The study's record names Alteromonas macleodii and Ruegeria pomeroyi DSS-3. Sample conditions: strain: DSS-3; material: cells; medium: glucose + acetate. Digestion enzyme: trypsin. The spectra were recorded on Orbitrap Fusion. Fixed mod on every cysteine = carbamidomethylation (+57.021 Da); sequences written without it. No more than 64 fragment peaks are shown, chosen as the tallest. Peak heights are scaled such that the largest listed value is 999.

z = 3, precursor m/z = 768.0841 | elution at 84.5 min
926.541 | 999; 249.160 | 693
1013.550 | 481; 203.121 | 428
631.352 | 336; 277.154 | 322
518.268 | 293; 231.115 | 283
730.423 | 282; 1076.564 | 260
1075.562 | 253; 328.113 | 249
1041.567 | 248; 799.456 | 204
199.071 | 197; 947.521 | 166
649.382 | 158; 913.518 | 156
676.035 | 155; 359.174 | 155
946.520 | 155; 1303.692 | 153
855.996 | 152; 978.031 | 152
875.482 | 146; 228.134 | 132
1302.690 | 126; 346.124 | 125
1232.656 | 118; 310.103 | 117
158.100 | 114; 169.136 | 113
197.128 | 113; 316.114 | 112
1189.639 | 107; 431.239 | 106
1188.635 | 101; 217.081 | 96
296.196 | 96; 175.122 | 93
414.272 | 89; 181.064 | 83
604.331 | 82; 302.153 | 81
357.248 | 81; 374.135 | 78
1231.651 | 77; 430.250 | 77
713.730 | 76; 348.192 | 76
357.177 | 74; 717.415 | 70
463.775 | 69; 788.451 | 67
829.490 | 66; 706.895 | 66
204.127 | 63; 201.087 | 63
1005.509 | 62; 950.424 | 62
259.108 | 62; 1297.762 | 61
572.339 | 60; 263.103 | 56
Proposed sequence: YLAEDLGKDGIRVNSVSAGPIK
Match confidence: good
Formula: C101H168N28O33
Theoretical neutral mass: 2301.2329 Da
Precursor error: -1.0 ppm
Matched intensity: 30%
Bonds covered: 11 of 21
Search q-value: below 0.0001
Residues the ladder does not order: G7-K8, G10-V16, S17-A18, P20-K22
Identified fragments: 249.160 -> a2, 277.154 -> b2, 316.114 -> internal-AED, 348.192 -> b3, 357.248 -> y3, 414.272 -> y4, 572.339 -> y6, 649.382 -> y13 2+, 676.035 -> y20 3+, 706.895 -> y14 2+, 713.730 -> y21 3+, 799.456 -> y16 2+, 855.996 -> y17 2+, 913.518 -> y18 2+, 978.031 -> y19 2+, 1013.550 -> y20 2+, 1297.762 -> y13
Probable co-eluting peptide: MVAGVEASALNETLK/2 at m/z 766.90, with 231.115 -> b2, 302.153 -> b3, 359.174 -> b4, 604.331 -> y5, 717.415 -> y6, 788.451 -> y7, 875.482 -> y8, 946.520 -> y9, 1075.562 -> y10, 1231.651 -> y12, 1302.690 -> y13